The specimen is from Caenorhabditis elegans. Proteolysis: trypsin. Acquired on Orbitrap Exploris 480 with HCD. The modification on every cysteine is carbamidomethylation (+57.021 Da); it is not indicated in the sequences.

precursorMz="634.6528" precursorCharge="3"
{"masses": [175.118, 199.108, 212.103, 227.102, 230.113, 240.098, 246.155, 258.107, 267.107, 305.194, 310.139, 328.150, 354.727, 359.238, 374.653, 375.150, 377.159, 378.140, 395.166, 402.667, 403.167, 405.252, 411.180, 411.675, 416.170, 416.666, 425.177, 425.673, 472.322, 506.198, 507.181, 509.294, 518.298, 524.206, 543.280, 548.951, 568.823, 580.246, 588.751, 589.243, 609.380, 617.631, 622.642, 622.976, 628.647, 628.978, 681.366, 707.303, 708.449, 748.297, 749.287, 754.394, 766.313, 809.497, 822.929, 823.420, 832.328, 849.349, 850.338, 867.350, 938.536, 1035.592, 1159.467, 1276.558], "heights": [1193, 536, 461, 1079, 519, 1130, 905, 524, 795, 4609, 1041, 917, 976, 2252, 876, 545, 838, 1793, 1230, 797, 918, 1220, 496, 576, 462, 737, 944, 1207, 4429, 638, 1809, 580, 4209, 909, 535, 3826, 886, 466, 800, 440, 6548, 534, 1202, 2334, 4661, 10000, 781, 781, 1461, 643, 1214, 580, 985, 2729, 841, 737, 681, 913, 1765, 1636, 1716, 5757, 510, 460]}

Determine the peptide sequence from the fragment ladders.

Converting the precursor at m/z 634.6528 (3+) to neutral mass gives 1900.937 Da.

Take water plus a proton (19.018) as the start and read the y series from the C-terminus:
y1 175.118: +156.100 = R
y2 246.155: +71.037 = A
y3 359.238: +113.083 = L/I
y4 472.322: +113.084 = L/I
y5 609.380: +137.058 = H
y6 708.449: +99.069 = V
y7 809.497: +101.048 = T
y8 938.536: +129.039 = E
y9 1035.592: +97.056 = P
Remaining mass between the last y ion and MH+: 866.35 = an open gap

b-ion series, N-terminus onward, starting at 1.007 (a proton):
b2 258.107: +257.100 = a gap consistent with A + W, or C(+57.02) + P, or E + Q
b3 395.166: +137.059 = H
b4 524.206: +129.040 = E
b6 766.313: +242.107 = a gap consistent with E + L/I, or N + Q
b7 867.350: +101.037 = T

The steps fix (257.100 Da)HE(242.107 Da)TPETVHLLAR, where a mass stands for residues that they leave open. I and L are not distinguished.

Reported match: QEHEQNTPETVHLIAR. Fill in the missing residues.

The gap of 257.100 is QE, calculated 257.101.
The gap of 242.107 is QN, calculated 242.102.
Peptide mass: 1900.939 Da (calculated).

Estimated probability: 99%
What each peak is:
- 628.978: precursor-NH3(3+)
- 609.380: y5
- 1035.592: y9
- 628.647: precursor-H2O(3+)
- 305.194: y5(2+)
- 472.322: y4
- 518.298: y9(2+)
- 548.951: y14(3+)
- 809.497: y7
- 359.238: y3
- 507.181: b4-NH3
- 378.140: b3-NH3
- 938.536: y8
- 867.350: b7
- 708.449: y6
- 395.166: b3
- 405.252: y7(2+)
- 749.287: b6-NH3
- 175.118: y1
- 240.098: b2-H2O
- 227.102: int. PE
- 310.139: int. TPE-H2O
- 766.313: b6
- 354.727: y6(2+)
- 425.177: b7-H2O(2+)
- 328.150: int. TPE
- 849.349: b7-H2O
- 524.206: b4
- 246.155: y2
- 568.823: y10(2+)
- 374.653: b6-H2O(2+)
- 822.929: y14(2+)
- 377.159: b3-H2O
- 588.751: b10-H2O(2+)
- 267.107: int. EH
- 707.303: b12-NH3(2+)
- 748.297: b6-H2O
- 506.198: b4-H2O
- 509.294: y9-H2O(2+)
- 754.394: y13(2+)
- 199.108: int. TP
- 258.107: b2
- 230.113: a2
- 589.243: b10-NH3(2+)